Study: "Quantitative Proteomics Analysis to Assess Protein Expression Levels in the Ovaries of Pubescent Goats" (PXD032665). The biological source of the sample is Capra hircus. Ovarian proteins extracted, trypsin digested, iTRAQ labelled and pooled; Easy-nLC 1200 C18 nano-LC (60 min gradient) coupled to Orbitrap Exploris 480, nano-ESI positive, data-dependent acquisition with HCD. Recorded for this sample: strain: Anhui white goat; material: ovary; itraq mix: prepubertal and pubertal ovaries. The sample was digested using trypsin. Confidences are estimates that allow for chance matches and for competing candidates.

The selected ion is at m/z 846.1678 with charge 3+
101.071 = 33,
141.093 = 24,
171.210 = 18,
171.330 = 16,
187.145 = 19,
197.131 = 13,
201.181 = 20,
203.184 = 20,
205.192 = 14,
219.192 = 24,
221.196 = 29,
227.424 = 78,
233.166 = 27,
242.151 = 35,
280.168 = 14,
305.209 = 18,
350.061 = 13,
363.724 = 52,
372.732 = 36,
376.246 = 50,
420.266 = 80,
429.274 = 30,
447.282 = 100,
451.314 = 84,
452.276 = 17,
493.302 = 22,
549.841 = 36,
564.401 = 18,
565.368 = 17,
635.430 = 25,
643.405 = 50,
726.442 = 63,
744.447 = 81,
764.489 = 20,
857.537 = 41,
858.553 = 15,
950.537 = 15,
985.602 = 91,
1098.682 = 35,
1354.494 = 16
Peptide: (itraq8)-AAPVTLQLLFLDGEEALK(itraq8)
Match probability: 0.99
Could also be: none found
Modifications: an iTRAQ 8-plex tag on the N-terminus and an iTRAQ 8-plex tag on K18; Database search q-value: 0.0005; Measured neutral mass: 2535.482 Da; Residues whose order the peaks leave open: P3-V4, L9-D12, G13-E14
Fragment annotation:
447.282 → b2
985.602 → b7
451.314 → y1
744.447 → b5
726.442 → b5-H2O
643.405 → b4
376.246 → b1
857.537 → b6
1098.682 → b8
242.151 → internal LQ
101.071 → Q immonium
429.274 → b2-H2O
635.430 → y3
764.489 → y4
305.209 → cleaved tag
564.401 → y2
950.537 → y6